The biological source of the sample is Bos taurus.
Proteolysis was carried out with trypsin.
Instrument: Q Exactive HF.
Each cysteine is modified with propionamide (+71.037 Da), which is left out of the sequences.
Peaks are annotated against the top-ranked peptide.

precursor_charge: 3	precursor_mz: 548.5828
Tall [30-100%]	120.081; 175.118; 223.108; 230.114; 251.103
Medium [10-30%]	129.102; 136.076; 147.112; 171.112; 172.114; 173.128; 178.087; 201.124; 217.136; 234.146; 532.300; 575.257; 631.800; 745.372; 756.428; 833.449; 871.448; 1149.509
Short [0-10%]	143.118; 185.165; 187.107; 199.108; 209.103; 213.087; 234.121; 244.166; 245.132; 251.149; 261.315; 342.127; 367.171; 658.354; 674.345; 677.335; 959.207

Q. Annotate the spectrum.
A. 136.076 is Imm-Y, 143.118 is int. AV-CO, 171.112 is int. AV, 173.128 is int. IS-CO, 201.124 is int. IS, 209.103 is int. AH, 213.087 is y2-NH3+, 217.136 is int. MI-CO, 223.108 is a2+, 230.114 is y2+, 245.132 is int. MI, 251.103 is b2+, 367.171 is y3+, 575.257 is y11++, 631.800 is y12++, 674.345 is y6+, 745.372 is y7+, 1149.509 is y11+

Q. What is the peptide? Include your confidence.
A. SYMISADMAHAVHPN (secure, 99%)

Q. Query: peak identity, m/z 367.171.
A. Identity of m/z 367.171: y3+ - the last 3 residues (HPN), charge 1+.

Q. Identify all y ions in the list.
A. y2, y3, y6, y7, y11 and y12.

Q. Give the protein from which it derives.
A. Aspartyl aminopeptidase (DNPEP, Q2HJH1), residues 336 to 350.

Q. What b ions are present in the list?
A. b2.